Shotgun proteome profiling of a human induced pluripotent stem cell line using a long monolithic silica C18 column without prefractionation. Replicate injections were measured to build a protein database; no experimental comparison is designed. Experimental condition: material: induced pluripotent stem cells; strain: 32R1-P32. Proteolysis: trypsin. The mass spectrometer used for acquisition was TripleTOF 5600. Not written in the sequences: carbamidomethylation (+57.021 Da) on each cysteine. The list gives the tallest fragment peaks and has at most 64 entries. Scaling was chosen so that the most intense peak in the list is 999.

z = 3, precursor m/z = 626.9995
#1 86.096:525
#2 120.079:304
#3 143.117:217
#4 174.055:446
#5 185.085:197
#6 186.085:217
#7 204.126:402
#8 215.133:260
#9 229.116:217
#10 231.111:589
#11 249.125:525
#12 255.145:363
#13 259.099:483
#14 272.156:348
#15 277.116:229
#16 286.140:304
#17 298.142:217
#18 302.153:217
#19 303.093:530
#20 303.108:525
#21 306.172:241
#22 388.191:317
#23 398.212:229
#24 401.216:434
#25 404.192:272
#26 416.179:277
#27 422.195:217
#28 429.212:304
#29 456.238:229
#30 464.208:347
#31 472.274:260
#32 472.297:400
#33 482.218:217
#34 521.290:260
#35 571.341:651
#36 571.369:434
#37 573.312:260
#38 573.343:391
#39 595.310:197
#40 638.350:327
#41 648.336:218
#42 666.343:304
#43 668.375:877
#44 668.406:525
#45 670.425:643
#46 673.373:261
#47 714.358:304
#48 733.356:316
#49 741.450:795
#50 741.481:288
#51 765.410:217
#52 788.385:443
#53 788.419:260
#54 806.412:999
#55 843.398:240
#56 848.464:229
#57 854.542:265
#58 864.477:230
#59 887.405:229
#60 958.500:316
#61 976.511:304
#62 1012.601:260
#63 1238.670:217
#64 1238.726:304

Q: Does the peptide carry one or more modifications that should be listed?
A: Yes. On the peptide: acetylation on the N-terminus.

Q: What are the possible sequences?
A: {"(+42.01)-MELQPPEASIAVVSIPR": "99%"}

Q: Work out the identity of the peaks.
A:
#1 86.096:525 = imm(L/I)
#2 120.079:304 = ?
#3 143.117:217 = ?
#4 174.055:446 = b1
#5 185.085:197 = ?
#6 186.085:217 = ?
#7 204.126:402 = ?
#8 215.133:260 = ?
#9 229.116:217 = ?
#10 231.111:589 = ?
#11 249.125:525 = ?
#12 255.145:363 = y2-NH3
#13 259.099:483 = ?
#14 272.156:348 = int. ASI
#15 277.116:229 = ?
#16 286.140:304 = ?
#17 298.142:217 = ?
#18 302.153:217 = ?
#19 303.093:530 = b2
#20 303.108:525 = ?
#21 306.172:241 = ?
#22 388.191:317 = a3
#23 398.212:229 = ?
#24 401.216:434 = ?
#25 404.192:272 = ?
#26 416.179:277 = b3
#27 422.195:217 = ?
#28 429.212:304 = ?
#29 456.238:229 = ?
#30 464.208:347 = ?
#31 472.274:260 = y4
#32 472.297:400 = ?
#33 482.218:217 = int. PPEAS
#34 521.290:260 = ?
#35 571.341:651 = y11(2+)
#36 571.369:434 = ?
#37 573.312:260 = ?
#38 573.343:391 = ?
#39 595.310:197 = ?
#40 638.350:327 = ?
#41 648.336:218 = ?
#42 666.343:304 = ?
#43 668.375:877 = y13(2+)
#44 668.406:525 = ?
#45 670.425:643 = y6
#46 673.373:261 = ?
#47 714.358:304 = ?
#48 733.356:316 = ?
#49 741.450:795 = y7
#50 741.481:288 = ?
#51 765.410:217 = ?
#52 788.385:443 = ?
#53 788.419:260 = ?
#54 806.412:999 = ?
#55 843.398:240 = ?
#56 848.464:229 = ?
#57 854.542:265 = y8
#58 864.477:230 = ?
#59 887.405:229 = ?
#60 958.500:316 = ?
#61 976.511:304 = ?
#62 1012.601:260 = y10
#63 1238.670:217 = ?
#64 1238.726:304 = y12

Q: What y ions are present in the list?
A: y4, y6, y7, y8, y10, y11, y12 and y13.

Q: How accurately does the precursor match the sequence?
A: The expected m/z is 627.0046, making the error -8.2 ppm.